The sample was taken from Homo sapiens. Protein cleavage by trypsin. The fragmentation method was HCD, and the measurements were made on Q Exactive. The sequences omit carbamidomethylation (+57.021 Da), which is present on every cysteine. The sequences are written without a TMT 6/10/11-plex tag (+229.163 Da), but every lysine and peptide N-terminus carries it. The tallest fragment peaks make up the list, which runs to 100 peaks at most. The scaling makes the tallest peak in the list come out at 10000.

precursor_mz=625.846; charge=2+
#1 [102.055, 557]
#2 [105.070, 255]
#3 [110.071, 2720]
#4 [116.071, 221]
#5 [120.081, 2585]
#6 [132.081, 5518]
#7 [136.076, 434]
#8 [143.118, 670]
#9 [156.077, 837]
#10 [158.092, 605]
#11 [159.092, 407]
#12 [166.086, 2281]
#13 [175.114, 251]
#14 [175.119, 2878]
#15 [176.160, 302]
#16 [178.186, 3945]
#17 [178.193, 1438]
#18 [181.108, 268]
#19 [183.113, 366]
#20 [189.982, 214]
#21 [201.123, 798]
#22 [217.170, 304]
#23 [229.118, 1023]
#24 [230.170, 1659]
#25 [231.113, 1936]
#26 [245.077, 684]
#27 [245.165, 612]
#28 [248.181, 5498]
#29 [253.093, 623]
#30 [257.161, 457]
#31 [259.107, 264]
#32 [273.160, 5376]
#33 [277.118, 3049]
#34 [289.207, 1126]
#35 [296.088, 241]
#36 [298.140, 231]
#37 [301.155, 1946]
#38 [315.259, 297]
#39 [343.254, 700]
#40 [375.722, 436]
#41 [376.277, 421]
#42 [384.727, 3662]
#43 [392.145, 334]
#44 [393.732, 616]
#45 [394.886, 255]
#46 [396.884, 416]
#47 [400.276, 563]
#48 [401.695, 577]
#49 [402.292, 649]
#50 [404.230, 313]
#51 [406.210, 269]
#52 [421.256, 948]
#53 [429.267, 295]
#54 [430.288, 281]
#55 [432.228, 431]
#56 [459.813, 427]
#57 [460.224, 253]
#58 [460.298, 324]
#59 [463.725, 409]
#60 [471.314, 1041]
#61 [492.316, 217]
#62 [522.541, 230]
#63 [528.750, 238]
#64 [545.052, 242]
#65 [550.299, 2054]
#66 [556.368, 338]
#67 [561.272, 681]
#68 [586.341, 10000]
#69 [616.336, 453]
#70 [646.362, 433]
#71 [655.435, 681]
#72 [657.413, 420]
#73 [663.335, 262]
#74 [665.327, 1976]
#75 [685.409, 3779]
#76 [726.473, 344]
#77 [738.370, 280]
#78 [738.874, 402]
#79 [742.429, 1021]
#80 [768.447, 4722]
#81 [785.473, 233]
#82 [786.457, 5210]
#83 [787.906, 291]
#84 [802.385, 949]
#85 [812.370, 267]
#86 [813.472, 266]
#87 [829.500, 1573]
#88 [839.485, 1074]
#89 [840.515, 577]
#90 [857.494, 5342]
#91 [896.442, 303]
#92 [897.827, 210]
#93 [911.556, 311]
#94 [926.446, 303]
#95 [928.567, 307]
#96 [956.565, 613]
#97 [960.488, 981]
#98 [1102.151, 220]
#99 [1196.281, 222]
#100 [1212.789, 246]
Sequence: LGADVTAVEF, confident
Explained intensity: 40%; Protein match: Dihydrolipoyl dehydrogenase, mitochondrial (DLD, P09622); Protein positions: 235-244; Observed mass: 1249.677 Da; Order taken from the database: none
Fragment ions: {"y1": 166.086, "b1": 343.254, "b2": 400.276, "b3": 471.314, "b4": 586.341, "b5": 685.409, "b6": 786.457, "b7": 857.494, "b8": 956.565, "y2-H2O": 277.118, "b6-H2O": 768.447, "b7-H2O": 839.485, "a1": 315.259, "a5": 657.413, "a7": 829.500, "a8": 928.567, "E immonium": 102.055, "F immonium": 120.081, "whole tag": 230.170}